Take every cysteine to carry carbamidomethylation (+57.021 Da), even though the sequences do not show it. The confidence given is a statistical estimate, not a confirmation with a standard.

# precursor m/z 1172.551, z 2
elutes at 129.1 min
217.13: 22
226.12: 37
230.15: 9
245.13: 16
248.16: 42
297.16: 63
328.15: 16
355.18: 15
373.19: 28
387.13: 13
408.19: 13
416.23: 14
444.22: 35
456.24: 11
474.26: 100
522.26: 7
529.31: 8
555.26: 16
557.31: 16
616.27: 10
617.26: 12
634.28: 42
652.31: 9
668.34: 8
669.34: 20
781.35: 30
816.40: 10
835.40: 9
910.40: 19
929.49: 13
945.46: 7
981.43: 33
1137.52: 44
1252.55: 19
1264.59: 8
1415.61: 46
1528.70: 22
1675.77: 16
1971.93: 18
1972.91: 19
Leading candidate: FPQPAQFIYDGVAEFCPETK (very high)
Modified residues: only the fixed ones; Elemental formula: C109H154N24O32S; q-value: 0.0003; Protein match: Saxitoxin and tetrodotoxin-binding protein 1 (LOC106611802, A0A1S3SU51); Position in protein: 183-202; Taxon: Salmo salar; Measured neutral mass: 2343.087 Da
Peak annotations: a(2) at 217.13, int(PQ) at 226.12, y(2)-H2O at 230.15, b(2) at 245.13, y(2) at 248.16, int(QPA) at 297.16, int(PET) at 328.15, b(3)-H2O at 355.18, b(3) at 373.19, int(CPE) at 387.13, int(PAQF) at 444.22, y(4)-H2O at 456.24, y(4) at 474.26, int(PQPAQ) at 522.26, int(PAQFI) at 557.31, y(5)-H2O at 616.27, y(5)-NH3 at 617.26, y(5) at 634.28, b(6)-NH3 at 652.31, b(6) at 669.34, y(6) at 781.35, b(7) at 816.40, y(7) at 910.40, b(8) at 929.49, y(8) at 981.43, y(10) at 1137.52, y(11) at 1252.55, b(11) at 1264.59, y(12) at 1415.61, y(13) at 1528.70, y(14) at 1675.77

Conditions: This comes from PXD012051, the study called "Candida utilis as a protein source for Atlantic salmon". Sampled organism(s): Salmo salar. The protease here was trypsin. MS instrument: Q Exactive.